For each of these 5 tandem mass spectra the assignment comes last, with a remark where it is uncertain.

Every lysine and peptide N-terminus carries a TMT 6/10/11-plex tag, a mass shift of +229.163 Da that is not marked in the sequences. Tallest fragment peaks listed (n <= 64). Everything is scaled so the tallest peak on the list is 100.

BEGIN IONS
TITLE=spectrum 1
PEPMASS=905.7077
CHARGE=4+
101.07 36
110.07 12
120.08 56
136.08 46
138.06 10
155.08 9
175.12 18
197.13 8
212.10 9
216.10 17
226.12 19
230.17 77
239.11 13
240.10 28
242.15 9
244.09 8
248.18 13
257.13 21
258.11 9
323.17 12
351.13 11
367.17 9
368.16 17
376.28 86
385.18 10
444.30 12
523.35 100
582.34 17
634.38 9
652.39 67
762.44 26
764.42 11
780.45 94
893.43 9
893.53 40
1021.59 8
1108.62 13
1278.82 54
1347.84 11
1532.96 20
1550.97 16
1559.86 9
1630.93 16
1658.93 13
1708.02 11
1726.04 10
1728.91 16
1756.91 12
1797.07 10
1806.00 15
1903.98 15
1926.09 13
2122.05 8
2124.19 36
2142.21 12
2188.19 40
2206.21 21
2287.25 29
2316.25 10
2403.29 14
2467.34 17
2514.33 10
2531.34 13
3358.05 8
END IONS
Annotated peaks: 376.28 (y1); 523.35 (y2); 652.39 (y3); 780.45 (y4); 893.53 (y5); 1021.59 (y6); 1108.62 (y7); 1756.91 (b10); 1903.98 (b11); 2122.05 (b13); 634.38 (y3-H2O); 762.44 (y4-H2O); 1278.82 (b7-H3PO4); 1559.86 (b9-H3PO4); 1658.93 (b10-H3PO4); 1806.00 (b11-H3PO4); 1728.91 (a10); 216.10 (internal QS); 226.12 (internal PQ); 240.10 (internal QE-H2O); 242.15 (internal QI); 244.09 (internal DQ); 258.11 (internal QE); 101.07 (immonium Q); 120.08 (immonium F); 230.17 (cleaved tag)
Plausible peptides:
* KRPQRAT[+79.9663]S[+79.9663]NVFAM[+15.9949]FDQSQIQEFK - confident, 99%
Molecular formula: C145[13C]12H252N39[15N]3O49P2S
Precursor mass error: -0.3 ppm

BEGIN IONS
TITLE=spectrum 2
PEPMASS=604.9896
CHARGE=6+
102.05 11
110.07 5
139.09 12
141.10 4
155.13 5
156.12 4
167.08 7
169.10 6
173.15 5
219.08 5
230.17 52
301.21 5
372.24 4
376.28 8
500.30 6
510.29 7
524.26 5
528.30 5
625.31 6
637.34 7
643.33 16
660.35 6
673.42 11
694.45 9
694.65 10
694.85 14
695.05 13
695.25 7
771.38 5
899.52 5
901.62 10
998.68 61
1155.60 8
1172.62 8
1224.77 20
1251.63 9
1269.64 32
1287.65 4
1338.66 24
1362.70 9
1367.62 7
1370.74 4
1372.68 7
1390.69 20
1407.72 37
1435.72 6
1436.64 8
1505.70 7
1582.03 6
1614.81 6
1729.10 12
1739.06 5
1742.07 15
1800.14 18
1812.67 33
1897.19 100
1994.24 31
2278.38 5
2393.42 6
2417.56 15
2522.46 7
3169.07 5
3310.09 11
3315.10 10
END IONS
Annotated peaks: 376.28 (y1); 901.62 (y4); 998.68 (y5); 1224.77 (y7); 1582.03 (y8); 1729.10 (y9); 1800.14 (y10); 1897.19 (y11); 1994.24 (y12); 301.21 (b1); 372.24 (b2); 1367.62 (b10); 528.30 (b4-H3PO4); 643.33 (b5-H3PO4); 771.38 (b6-H3PO4); 1155.60 (b9-H3PO4); 1269.64 (b10-H3PO4); 1436.64 (b11-H3PO4); 141.10 (internal PA-CO); 169.10 (internal PA); 673.42 (internal PAFK); 899.52 (internal PAFKPE); 102.05 (immonium E); 230.17 (cleaved tag)
Plausible peptides:
* AASS[+79.9663]DQLRDNS[+79.9663]PPPAFKPEPPKAK - possible, 55%
* AAS[+79.9663]SDQLRDNS[+79.9663]PPPAFKPEPPKAK - possible, 40%
These differ only in where the modification sits.

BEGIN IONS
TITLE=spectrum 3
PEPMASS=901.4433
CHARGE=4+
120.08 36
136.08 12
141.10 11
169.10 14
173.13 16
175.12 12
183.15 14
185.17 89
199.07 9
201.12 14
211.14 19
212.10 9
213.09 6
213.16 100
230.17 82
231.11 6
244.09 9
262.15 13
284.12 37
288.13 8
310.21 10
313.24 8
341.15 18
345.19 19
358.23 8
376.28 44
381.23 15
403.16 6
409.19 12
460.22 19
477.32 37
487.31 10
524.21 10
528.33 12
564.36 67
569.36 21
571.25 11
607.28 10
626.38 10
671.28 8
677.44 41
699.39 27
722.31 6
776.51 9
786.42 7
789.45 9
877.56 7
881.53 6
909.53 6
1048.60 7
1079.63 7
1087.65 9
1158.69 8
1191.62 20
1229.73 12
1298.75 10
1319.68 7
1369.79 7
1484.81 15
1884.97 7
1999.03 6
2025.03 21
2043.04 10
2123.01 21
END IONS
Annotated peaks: 376.28 (y1); 477.32 (y2); 564.36 (y3); 677.44 (y4); 776.51 (y5); 877.56 (y6); 358.23 (b1); 1087.65 (b6); 1158.69 (b7); 1229.73 (b8); 1298.75 (b9-H3PO4); 1369.79 (b10-H3PO4); 1484.81 (b11-H3PO4); 786.42 (b12-H3PO4²⁺); 244.09 (internal ADG); 284.12 (internal PAD); 341.15 (internal PADG); 120.08 (immonium F); 230.17 (cleaved tag)
Plausible peptides:
* QGEVSKAAS[+79.9663]ADSTTEGT[+79.9663]PADGFTVLSTK - possible, 45%
* QGEVSKAAS[+79.9663]ADST[+79.9663]TEGTPADGFTVLSTK - unlikely, 10%
* QGEVSKAASADS[+79.9663]TTEGT[+79.9663]PADGFTVLSTK - unlikely, 10%
* QGEVSKAAS[+79.9663]ADSTT[+79.9663]EGTPADGFTVLSTK - unlikely, 10%
* another sequence or form - unlikely, 25%
These differ only in where the modification sits.

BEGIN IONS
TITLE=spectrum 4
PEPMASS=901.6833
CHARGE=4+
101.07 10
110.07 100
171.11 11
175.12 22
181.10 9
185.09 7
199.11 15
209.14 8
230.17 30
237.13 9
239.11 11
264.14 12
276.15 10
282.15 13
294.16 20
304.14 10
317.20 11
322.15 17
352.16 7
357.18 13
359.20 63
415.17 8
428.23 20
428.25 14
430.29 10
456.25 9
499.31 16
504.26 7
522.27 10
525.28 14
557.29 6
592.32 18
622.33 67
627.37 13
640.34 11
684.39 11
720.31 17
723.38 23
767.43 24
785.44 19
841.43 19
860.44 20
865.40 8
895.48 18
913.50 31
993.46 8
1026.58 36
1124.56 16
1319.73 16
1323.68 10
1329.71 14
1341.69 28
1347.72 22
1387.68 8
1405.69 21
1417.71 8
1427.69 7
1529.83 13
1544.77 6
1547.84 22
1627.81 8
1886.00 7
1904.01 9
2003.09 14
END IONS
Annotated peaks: 175.12 (y1); 359.20 (y3); 720.31 (y6); 317.20 (b1); 430.29 (b2); 1124.56 (b8); 1544.77 (b12); 428.23 (y4-H3PO4); 525.28 (y5-H3PO4); 622.33 (y6-H3PO4); 723.38 (y7-H3PO4); 860.44 (y8-H3PO4); 1405.69 (y13-H3PO4); 499.31 (b3-H3PO4); 627.37 (b4-H3PO4); 684.39 (b5-H3PO4); 785.44 (b6-H3PO4); 865.40 (b6-H2O); 913.50 (b7-H3PO4); 993.46 (b7-H2O); 1026.58 (b8-H3PO4); 1347.72 (b11-H3PO4); 1427.69 (b11-H2O); 1547.84 (b13-H3PO4); 1627.81 (b13-H2O); 1904.01 (b17-H3PO4); 2003.09 (b18-H3PO4); 171.11 (internal TP-CO); 181.10 (internal TP-H2O); 185.09 (internal PS); 199.11 (internal TP); 209.14 (internal HV-CO); 237.13 (internal HV); 239.11 (internal HT); 304.14 (internal PSH-H2O); 322.15 (internal PSH); 357.18 (internal PTTG); 456.25 (internal PTTGV); 522.27 (internal PSHVT); 101.07 (immonium Q); 110.07 (immonium H); 230.17 (cleaved tag)
Plausible peptides:
* SLS[+79.9663]QGTQLPSHVTPTTGVPTM[+15.9949]SLHTPPS[+79.9663]PSR - confident, 98%
Molecular formula: C145[13C]4H246N41[15N]O55P2S
Precursor mass error: -0.1 ppm

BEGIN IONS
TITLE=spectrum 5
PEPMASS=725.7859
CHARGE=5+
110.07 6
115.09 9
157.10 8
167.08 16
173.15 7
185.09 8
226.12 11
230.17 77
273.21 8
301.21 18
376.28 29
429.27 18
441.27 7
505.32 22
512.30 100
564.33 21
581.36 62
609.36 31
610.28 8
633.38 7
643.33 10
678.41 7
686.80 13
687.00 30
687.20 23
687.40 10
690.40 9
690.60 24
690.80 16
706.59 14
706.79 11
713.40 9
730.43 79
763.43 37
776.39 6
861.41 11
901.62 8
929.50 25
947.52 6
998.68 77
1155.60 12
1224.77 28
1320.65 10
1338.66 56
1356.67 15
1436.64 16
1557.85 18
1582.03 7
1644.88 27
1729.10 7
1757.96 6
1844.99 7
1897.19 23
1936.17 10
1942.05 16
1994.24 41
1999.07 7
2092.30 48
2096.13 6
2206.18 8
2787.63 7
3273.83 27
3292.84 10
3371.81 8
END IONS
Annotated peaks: 376.28 (y1); 901.62 (y4); 998.68 (y5); 1224.77 (y7); 1582.03 (y8); 1729.10 (y9); 1897.19 (y11); 1994.24 (y12); 301.21 (b1); 441.27 (b3-H3PO4); 643.33 (b5-H3PO4); 1155.60 (b9-H3PO4); 1436.64 (b11-H3PO4); 273.21 (a1); 230.17 (cleaved tag)
Plausible peptides:
* AAS[+79.9663]SDQLRDNS[+79.9663]PPPAFKPEPPKAK - likely, 75%
* AASS[+79.9663]DQLRDNS[+79.9663]PPPAFKPEPPKAK - unlikely, 25%
These differ only in where the modification sits.

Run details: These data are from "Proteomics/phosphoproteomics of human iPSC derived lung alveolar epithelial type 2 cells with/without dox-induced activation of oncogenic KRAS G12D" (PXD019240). Sample: Homo sapiens. Sample conditions: strain: iPSC line with NKX2-1 GFP and SFTPC tdTomato reporters; material: iPSC-derived alveolar epithelial type 2 cells; genotype: doxycycline-inducible KRAS G12D in AAVS1; extract: phosphopeptide enrichment; tmt mix: doxycycline vs vehicle. Peptides were generated by digestion with trypsin. Run on Q Exactive HF-X. The peak lists were processed by MaxQuant, which moves fragments of known charge to their 1+ m/z.